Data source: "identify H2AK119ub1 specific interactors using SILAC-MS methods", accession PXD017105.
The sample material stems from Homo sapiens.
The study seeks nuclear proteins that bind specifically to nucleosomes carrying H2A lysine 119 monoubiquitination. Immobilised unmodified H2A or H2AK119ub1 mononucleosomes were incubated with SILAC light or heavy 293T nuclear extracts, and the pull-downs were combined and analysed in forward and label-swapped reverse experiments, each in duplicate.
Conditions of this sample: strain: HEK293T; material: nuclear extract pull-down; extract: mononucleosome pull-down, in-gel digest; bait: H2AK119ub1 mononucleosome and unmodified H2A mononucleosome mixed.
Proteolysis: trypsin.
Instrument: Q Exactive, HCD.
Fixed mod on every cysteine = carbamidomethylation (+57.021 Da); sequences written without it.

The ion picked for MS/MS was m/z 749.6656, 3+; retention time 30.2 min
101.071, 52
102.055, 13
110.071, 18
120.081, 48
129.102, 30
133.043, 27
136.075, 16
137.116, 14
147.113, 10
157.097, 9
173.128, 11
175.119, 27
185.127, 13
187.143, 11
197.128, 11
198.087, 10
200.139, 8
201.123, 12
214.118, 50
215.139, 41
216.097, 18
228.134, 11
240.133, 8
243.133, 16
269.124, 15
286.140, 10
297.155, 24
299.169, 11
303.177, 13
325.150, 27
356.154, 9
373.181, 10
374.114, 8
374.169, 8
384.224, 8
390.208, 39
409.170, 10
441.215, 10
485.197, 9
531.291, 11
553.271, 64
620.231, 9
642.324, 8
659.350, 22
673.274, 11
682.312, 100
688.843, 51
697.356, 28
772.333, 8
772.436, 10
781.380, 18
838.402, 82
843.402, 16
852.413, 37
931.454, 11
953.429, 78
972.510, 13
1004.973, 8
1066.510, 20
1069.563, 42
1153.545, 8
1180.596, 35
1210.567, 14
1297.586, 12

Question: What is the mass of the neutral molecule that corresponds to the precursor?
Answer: 2245.975 Da = 3 × (m/z − 1.00728).

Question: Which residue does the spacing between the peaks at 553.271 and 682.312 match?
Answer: With a residue mass of 129.043, glutamate (E) matches the gap of 129.041.

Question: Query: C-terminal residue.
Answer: Arginine, symbol R.

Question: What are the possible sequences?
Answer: ASQSETSVCSGSLDGVEYSQR
How sure: secure, 99%

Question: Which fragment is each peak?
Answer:
y1	175.119
y2	303.177
y3	390.208
y4	553.271
y5	682.312
y6	781.380
y7	838.402
y8	953.429
y9	1066.510
y10	1153.545
y11	1210.567
y12	1297.586
b4	374.169
y3-NH3	373.181
b3-H2O	269.124
b4-H2O	356.154
b5-H2O	485.197
b7-H2O	673.274
int LDG	286.140
Q immonium	101.071
E immonium	102.055
C(cam) immonium	133.043
Y immonium	136.075

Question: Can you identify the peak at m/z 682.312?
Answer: Ion y5 is the peak at m/z 682.312: the last 5 residues (EYSQR), charge 1+.

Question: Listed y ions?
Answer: y1, y2, y3, y4, y5, y6, y7, y8, y9, y10, y11 and y12.

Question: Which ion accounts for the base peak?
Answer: m/z 682.312, ion y5, the last 5 residues (EYSQR), charge 1+.

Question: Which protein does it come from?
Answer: TATA box-binding protein-associated factor RNA polymerase I subunit B (TAF1B, Q53T94), residues 181 to 201.